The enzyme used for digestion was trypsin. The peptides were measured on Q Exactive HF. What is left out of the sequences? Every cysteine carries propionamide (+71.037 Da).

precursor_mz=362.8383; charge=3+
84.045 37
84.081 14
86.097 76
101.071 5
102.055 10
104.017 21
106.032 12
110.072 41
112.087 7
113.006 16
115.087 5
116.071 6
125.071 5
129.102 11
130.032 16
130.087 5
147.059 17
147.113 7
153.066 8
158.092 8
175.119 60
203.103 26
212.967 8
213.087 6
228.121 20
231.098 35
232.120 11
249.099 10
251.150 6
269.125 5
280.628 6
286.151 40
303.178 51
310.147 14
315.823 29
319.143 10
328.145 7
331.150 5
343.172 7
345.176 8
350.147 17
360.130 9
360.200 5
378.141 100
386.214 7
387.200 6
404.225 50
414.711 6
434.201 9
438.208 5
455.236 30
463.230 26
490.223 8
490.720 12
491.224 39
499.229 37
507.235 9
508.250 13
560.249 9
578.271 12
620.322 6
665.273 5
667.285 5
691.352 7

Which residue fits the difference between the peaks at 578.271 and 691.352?
Spacing 113.081 -> leucine or isoleucine (L/I), residue mass 113.084.

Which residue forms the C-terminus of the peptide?
Arginine (R)

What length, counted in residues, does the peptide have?
The peptide is 8 residues long.

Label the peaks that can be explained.
175.119 is y1 | 303.178 is y2 | 404.225 is y3 | 578.271 is y4 | 691.352 is y5 | 414.711 is y6^2 | 158.092 is y1-NH3 | 286.151 is y2-NH3 | 386.214 is y3-H2O | 387.200 is y3-NH3 | 378.141 is b3-H2O | 491.224 is b4-H2O | 665.273 is b5-H2O | 102.055 is a1 | 231.098 is a2 | 251.150 is int(HL) | 84.045 is immonium E-H2O | 86.097 is immonium L/I | 101.071 is immonium Q | 110.072 is immonium H | 112.087 is immonium R-NH3

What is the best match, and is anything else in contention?
EEHLCTQR
Reliability: firm, 99%

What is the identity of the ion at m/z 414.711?
Assignment for m/z 414.711: y6^2, i.e. the last 6 residues (HLCTQR), charge 2+.

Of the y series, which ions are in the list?
y1, y2, y3, y4, y5 and y6.

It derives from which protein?
Tropomyosin alpha-3 chain (LOC104970173, A0ABI0P4V6), residues 229 to 236; it is shared, with other genes numbering 1.